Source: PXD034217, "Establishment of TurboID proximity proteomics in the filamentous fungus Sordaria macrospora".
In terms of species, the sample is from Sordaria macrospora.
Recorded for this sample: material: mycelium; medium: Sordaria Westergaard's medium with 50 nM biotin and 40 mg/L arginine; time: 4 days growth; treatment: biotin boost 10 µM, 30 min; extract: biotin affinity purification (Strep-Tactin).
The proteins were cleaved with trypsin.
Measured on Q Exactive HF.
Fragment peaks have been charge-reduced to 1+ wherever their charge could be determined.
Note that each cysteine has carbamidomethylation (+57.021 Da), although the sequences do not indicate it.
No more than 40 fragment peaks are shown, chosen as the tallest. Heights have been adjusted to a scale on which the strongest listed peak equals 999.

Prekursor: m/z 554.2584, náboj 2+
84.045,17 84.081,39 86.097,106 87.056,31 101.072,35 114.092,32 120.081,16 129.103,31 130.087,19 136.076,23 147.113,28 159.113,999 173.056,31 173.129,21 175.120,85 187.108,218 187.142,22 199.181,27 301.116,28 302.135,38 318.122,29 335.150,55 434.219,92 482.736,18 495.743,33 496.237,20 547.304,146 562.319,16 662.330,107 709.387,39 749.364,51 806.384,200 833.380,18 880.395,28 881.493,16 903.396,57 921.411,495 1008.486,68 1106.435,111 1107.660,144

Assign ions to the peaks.
y1	175.120
y2	335.150
y3	434.219
y4	547.304
y5	662.330
y6	749.364
y7	806.384
y8	921.411
b2	187.108
b3	302.135
y2-NH3	318.122
y8-H2O	903.396
a2	159.113
internal DG	173.056
imm. L/I	86.097

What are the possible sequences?
1. SVDGSDLVCR - 99%

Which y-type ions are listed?
y1, y2, y3, y4, y5, y6, y7 and y8.

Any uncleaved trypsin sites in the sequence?
It has none.

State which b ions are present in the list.
b2 and b3.